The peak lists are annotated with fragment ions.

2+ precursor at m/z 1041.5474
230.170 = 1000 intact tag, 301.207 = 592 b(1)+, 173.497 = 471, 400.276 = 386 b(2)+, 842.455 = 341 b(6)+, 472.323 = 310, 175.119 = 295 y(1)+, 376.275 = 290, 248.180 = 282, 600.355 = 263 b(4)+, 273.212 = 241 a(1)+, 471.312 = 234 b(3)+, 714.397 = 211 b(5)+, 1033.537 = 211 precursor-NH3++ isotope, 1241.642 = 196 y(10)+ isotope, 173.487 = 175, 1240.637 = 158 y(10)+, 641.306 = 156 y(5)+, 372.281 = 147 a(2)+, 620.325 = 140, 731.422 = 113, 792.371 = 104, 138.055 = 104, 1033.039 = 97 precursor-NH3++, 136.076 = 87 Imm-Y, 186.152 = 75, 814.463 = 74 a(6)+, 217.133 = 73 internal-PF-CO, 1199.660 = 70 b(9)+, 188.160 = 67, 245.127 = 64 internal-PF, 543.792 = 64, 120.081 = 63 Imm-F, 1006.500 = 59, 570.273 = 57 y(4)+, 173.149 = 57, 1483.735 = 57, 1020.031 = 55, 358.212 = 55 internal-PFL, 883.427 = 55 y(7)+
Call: [+229.1629]-AVAENQPFLIEAMTYR
Posterior probability: 99%
Mods: a TMT 6/10/11-plex tag on the N-terminus; Calculated mass: 2081.0819 Da; Precursor mass error: -0.8 ppm; Cleavages seen: 10 of 15

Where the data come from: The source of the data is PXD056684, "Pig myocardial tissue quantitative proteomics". This sample is of Sus scrofa domesticus origin. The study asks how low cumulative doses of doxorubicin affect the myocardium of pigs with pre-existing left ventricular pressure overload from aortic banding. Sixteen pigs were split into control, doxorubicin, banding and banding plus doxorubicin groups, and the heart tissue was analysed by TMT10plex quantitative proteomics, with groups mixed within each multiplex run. Recorded for this sample: strain: Large White; material: myocardial tissue. enzyme=trypsin. Fragmentation by HCD; spectra measured on Orbitrap Fusion.